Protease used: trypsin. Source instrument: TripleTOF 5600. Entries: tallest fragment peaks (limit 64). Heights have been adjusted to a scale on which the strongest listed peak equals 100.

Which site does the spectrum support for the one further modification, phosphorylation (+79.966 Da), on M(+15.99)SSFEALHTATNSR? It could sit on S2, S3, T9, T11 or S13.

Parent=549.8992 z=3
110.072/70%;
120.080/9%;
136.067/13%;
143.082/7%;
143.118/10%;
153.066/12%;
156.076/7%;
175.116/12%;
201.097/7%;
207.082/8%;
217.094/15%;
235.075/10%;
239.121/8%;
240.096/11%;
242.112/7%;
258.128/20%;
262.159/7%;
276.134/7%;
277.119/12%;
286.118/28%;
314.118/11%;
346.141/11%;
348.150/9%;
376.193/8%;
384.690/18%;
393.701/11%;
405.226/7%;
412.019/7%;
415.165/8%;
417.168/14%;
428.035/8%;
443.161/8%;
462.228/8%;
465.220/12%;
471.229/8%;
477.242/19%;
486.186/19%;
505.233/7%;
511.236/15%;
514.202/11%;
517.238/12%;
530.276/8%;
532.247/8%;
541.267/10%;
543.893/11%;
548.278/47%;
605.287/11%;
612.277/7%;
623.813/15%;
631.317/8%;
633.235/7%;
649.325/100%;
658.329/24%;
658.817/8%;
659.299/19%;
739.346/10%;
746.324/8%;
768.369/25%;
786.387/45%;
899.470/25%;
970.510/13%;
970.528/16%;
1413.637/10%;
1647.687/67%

b2 at 235.075 and y12 at 1413.637 can be explained by S3 but not by S2. On the basis of y6 at 649.325, y7 at 786.387 and y8 at 899.470, the site that fits is S3, not T9. Localization to S3 is in line with y5 at 548.278, y6 at 649.325 and y7 at 786.387; localization to T11 is not. Site = S3; peptide = M(+15.99)SS(+79.97)FEALHTATNSR.

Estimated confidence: 0.98
Peak identities: 649.325 y6 | 110.072 H immonium | 1647.687 p | 548.278 y5 | 786.387 y7 | 768.369 y7-H2O | 899.470 y8 | 658.329 y12-H3PO4 2+ | 477.242 y4 | 384.690 y7-H2O 2+ | 623.813 y11 2+ | 970.510 y9 | 175.116 y1 | 277.119 FE internal | 517.238 p-H3PO4 3+ | 543.893 p-H2O 3+ | 393.701 y7 2+ | 1413.637 y12 | 235.075 b2 | 541.267 y10-H2O 2+ | 120.080 F immonium | 376.193 y3 | 530.276 y5-H2O | 631.317 y6-H2O | 207.082 a2 | 239.121 y4 2+